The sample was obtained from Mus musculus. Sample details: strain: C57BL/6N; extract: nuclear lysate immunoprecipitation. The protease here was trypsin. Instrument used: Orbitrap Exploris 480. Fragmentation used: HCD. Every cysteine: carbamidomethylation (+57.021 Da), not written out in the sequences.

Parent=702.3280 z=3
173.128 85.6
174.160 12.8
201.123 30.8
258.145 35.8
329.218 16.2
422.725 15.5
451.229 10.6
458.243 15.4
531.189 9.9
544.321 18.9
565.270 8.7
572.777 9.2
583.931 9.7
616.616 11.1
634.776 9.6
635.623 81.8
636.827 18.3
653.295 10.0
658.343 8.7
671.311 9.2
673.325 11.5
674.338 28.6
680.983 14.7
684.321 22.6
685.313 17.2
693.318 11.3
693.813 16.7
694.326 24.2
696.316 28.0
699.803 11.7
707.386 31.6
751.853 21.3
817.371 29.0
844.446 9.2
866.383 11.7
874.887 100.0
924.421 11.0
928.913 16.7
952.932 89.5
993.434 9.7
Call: SLGVDMDDKNN[Deamidated]AHYAVQAR (65%); alternatively SLGVDMDDKN[Deamidated]NAHYAVQAR (35%)
Source protein: GTP-binding protein 4 (Gtpbp4, Q99ME9); Taxon: Mus musculus; Measured neutral mass: 2103.962 Da
Fragment assignments, assuming the first:
173.128,a2
201.123,b2
258.145,b3
422.725,y7^2
458.243,y8^2
544.321,y5
572.777,y10^2
616.616,y16^3
635.623,y17^3
636.827,y11^2
699.803,b13^2
707.386,y6
751.853,y13^2
817.371,y14^2
844.446,y7
866.383,b16^2
874.887,y15^2
924.421,y16^2
952.932,y17^2